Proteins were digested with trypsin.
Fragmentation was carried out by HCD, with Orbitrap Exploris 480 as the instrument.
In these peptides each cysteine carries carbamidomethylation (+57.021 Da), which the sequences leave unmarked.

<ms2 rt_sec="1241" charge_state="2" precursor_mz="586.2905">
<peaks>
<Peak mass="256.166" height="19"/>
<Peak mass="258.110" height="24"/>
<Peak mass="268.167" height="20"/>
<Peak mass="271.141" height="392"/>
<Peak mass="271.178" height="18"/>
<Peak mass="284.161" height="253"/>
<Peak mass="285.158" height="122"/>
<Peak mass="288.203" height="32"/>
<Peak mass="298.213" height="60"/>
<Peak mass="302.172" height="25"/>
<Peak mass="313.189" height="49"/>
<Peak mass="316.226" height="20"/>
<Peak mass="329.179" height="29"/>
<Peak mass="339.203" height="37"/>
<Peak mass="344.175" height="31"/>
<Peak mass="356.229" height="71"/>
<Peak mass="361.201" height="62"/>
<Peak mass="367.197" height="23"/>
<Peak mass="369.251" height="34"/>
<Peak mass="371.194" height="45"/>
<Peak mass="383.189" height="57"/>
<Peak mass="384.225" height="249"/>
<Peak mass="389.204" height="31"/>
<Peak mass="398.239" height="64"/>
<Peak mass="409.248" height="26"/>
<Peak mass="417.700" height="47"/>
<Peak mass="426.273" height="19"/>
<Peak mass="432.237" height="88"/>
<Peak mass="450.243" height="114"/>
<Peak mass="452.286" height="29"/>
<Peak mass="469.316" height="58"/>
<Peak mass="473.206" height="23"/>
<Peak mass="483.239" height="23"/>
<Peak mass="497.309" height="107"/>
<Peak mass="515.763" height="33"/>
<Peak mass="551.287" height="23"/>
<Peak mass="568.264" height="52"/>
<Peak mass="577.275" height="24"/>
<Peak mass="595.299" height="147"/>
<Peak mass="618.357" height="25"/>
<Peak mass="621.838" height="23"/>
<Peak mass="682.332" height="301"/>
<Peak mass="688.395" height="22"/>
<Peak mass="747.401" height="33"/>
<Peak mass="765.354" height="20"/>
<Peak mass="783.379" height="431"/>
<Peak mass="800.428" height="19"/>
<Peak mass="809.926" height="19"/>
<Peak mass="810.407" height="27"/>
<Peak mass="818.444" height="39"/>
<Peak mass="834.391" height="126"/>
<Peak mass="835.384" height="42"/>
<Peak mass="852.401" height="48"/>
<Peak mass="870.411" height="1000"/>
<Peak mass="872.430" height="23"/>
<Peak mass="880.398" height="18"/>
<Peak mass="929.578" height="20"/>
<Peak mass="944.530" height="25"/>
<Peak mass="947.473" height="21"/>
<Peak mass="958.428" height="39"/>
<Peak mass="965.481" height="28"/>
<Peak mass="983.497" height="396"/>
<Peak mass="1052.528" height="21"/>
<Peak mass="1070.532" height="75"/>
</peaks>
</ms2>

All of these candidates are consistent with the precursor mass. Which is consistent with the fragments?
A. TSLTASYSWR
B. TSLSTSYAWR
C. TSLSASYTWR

B (TSLSTSYAWR).

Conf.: 0.99
Annotation: 361.201 -> y2 | 432.237 -> y3 | 595.299 -> y4 | 682.332 -> y5 | 783.379 -> y6 | 870.411 -> y7 | 983.497 -> y8 | 1070.532 -> y9 | 302.172 -> b3 | 389.204 -> b4 | 344.175 -> y2-NH3 | 383.189 -> y6-H2O++ | 852.401 -> y7-H2O | 965.481 -> y8-H2O | 1052.528 -> y9-H2O | 284.161 -> b3-H2O | 371.194 -> b4-H2O